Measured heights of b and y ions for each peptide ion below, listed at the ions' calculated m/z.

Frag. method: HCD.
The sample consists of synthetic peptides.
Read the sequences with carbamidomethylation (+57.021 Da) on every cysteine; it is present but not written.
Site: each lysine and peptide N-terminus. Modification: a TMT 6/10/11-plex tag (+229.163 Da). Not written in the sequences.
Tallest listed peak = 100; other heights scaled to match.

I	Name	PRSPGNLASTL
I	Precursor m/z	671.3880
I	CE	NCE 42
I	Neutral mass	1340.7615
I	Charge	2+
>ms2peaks
132.102   11 y1+
233.150   25 y2+
320.182   1 y3+
362.719   4 b5++
419.740   100 b6++
476.282   62 b7++
483.324   8 b2+
511.801   52 b8++
555.317   17 b9++
570.356   4 b3+
605.841   2 b10++
724.430   5 b5+
838.473   44 b6+
951.557   9 b7+
1022.594   6 b8+
1109.626   2 b9+

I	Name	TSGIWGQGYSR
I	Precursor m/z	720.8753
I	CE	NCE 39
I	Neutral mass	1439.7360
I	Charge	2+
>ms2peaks
175.119   100 y1+
262.151   13 y2+
331.218   36 b1+
418.250   26 b2+
475.271   52 b3+
482.236   21 y4+
588.355   88 b4+
667.316   21 y6+
774.435   29 b5+
831.456   26 b6+
853.395   29 y7+
959.515   16 b7+
1016.536   26 b8+
1023.501   18 y9+
1110.533   32 y10+
1266.632   22 b10+

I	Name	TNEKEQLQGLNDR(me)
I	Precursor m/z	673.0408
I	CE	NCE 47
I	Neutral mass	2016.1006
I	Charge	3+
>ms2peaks
189.135   100 y1+
304.162   6 y2+
331.218   15 b1+
418.204   4 y3+
445.261   11 b2+
466.284   8 b4++
530.806   10 b5++
574.303   12 b3+
588.310   9 y5+
594.835   13 b6++
651.377   3 b7++
715.406   2 b8++
716.369   4 y6+
722.409   1 y10++
829.453   3 y7+
957.511   3 y8+
1086.554   2 y9+

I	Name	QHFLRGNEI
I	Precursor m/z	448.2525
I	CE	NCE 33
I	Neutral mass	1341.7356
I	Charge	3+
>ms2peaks
120.081   51 imm(F)
132.102   25 y1+
248.147   32 b2++
321.682   11 b3++
358.229   52 b1+
456.274   7 b5++
495.288   62 b2+
541.806   87 b7++
588.310   19 y5+
606.328   100 b8++
642.356   5 b3+
701.394   37 y6+
848.462   26 y7+

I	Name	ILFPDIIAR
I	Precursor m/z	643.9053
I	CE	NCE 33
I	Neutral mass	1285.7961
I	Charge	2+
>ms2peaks
175.119   40 y1+
343.254   53 b1+
456.338   33 b2+
472.324   100 y4+
603.407   40 b3+
684.404   20 y6+
815.486   53 b5+
831.472   13 y7+
928.570   13 b6+
944.556   27 y8+

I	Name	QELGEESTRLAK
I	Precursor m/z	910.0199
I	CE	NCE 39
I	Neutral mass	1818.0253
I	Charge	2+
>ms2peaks
358.229   81 b1+
376.276   39 y1+
447.313   23 y2+
452.793   5 y6++
487.271   100 b2+
517.314   14 y7++
560.397   28 y3+
600.355   32 b3+
630.325   29 b9++
657.377   20 b4+
666.888   25 y10++
716.498   7 y4+
722.386   8 b11++
786.419   30 b5+
817.546   6 y5+
904.578   30 y6+
915.462   22 b6+
1002.494   9 b7+
1033.620   17 y7+
1219.684   33 y9+
1332.768   26 y10+
1461.811   29 y11+

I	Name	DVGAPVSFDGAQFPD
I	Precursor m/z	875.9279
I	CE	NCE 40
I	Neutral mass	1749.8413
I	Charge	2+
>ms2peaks
231.098   82 y2+
345.197   24 b1+
378.166   8 y3+
444.266   13 b2+
501.287   32 b3+
572.324   100 b4+
669.377   12 b5+
768.445   35 b6+
855.477   18 b7+
1002.546   3 b8+
1117.573   7 b9+
1174.594   5 b10+
1245.631   3 b11+
1373.690   2 b12+

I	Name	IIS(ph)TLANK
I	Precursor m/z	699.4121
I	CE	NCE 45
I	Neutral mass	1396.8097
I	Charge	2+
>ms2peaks
343.254   100 b1+
376.276   38 y1+
456.338   26 b2+
490.319   31 y2+
561.356   31 y3+
674.440   10 y4+
775.488   6 y5+

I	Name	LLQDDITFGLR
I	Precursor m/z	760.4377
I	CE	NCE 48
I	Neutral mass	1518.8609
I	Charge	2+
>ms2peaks
175.119   95 y1+
288.203   8 y2+
343.254   100 b1+
345.224   15 y3+
456.338   51 b2+
492.293   17 y4+
584.397   20 b3+
593.341   10 y5+
699.424   23 b4+
706.425   50 y6+
814.451   92 b5+
821.452   30 y7+
927.535   10 b6+
936.479   5 y8+
1028.583   5 b7+
1064.537   4 y9+
1177.621   4 y10+

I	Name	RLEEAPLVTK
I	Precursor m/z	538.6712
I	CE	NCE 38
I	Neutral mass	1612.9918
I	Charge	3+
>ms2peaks
193.639   3 b1++
239.165   1 y2++
314.703   13 b3++
376.276   32 y1+
379.224   45 b4++
386.271   2 b1+
393.768   8 y5++
414.742   35 b5++
463.269   82 b6++
477.323   100 y2+
519.811   52 b7++
569.345   15 b8++
576.392   61 y3+
619.869   2 b9++
628.398   3 b3+
689.476   18 y4+
757.441   14 b4+
786.529   15 y5+
828.478   18 b5+
857.566   3 y6+
1038.615   9 b7+
1137.683   2 b8+

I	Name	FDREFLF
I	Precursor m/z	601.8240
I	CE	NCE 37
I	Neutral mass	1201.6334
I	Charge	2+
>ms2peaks
166.086   72 y1+
279.170   38 y2+
377.239   24 b1+
389.208   83 b4++
462.742   83 b5++
492.266   100 b2+
519.284   66 b6++
711.382   97 y5+
826.409   31 y6+